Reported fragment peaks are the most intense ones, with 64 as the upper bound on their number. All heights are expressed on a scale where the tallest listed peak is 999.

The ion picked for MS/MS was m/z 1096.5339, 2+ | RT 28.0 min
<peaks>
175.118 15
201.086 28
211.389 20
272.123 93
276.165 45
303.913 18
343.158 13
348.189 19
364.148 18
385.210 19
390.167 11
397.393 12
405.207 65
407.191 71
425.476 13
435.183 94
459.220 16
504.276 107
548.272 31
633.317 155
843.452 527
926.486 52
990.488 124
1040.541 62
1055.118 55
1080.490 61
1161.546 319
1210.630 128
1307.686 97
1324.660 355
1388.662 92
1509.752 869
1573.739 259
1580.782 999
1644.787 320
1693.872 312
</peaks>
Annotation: 1509.752 is y14-64 | 843.452 is y7 | 1644.787 is y15 | 1161.546 is y10 | 1693.872 is y16-64 | 633.317 is y5 | 1210.630 is y11-64 | 990.488 is y8 | 504.276 is y4 | 435.183 is b4 | 272.123 is b3 | 407.191 is a4 | 405.207 is y3 | 926.486 is y8-64 | 276.165 is y2 | 548.272 is b5 | 201.086 is b2 | 348.189 is AYI internal | 364.148 is EAY internal | 175.118 is y1
Shortlist:
- AEAYIAGQNLGNM(ox)PIEVETR (high, 99%)
PTMs: oxidation on M13; Calculated mass: 2191.0579 Da; Intensity explained: 62%; Bond coverage: 12 of 19; Measured neutral mass: 2191.053 Da; Residues whose order the peaks leave open: A1-E2, A6-L10, G11-N12, P14-I15

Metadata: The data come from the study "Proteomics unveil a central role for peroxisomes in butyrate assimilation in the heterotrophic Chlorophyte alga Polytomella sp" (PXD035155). The sample comes from Polytomella sp. SAG 198.80. Sample conditions: strain: SAG 198.80; material: cells; medium: HBP medium with butyrate (1 gC/L); time: exponential growth phase. The proteins were cleaved with trypsin. MS/MS acquired on Q Exactive HF.